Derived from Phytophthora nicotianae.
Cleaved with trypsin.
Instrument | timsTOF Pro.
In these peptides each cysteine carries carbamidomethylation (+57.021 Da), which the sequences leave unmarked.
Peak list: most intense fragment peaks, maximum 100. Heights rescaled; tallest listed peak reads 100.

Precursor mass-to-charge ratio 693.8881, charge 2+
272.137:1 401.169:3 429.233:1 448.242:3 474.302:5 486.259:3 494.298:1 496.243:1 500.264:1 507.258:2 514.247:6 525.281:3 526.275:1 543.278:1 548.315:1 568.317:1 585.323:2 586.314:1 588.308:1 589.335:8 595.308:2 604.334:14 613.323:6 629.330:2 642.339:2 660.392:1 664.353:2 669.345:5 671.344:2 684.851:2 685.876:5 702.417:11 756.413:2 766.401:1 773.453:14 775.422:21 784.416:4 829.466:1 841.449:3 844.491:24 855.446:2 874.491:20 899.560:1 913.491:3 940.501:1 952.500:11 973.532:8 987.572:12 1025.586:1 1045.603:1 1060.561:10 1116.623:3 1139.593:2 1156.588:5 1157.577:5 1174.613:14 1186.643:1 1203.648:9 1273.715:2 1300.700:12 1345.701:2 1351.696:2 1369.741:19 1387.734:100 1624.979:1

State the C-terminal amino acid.
Arginine, i.e. R.

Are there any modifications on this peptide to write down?
Negative.

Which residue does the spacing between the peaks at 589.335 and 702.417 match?
The gap amounts to 113.082; the matching residue is leucine or isoleucine (L/I) at residue mass 113.084.

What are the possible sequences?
{"LVNSEAALDIVSR": "very strong, 99%"}

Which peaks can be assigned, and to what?
| m/z | ion |
|---|---|
| 474.302 | y4 |
| 543.278 | b5 |
| 589.335 | y5 |
| 702.417 | y6 |
| 773.453 | y7 |
| 844.491 | y8 |
| 973.532 | y9 |
| 1060.561 | y10 |
| 1156.588 | y11-H2O |
| 1157.577 | y11-NH3 |
| 1174.613 | y11 |

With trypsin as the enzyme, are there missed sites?
None present.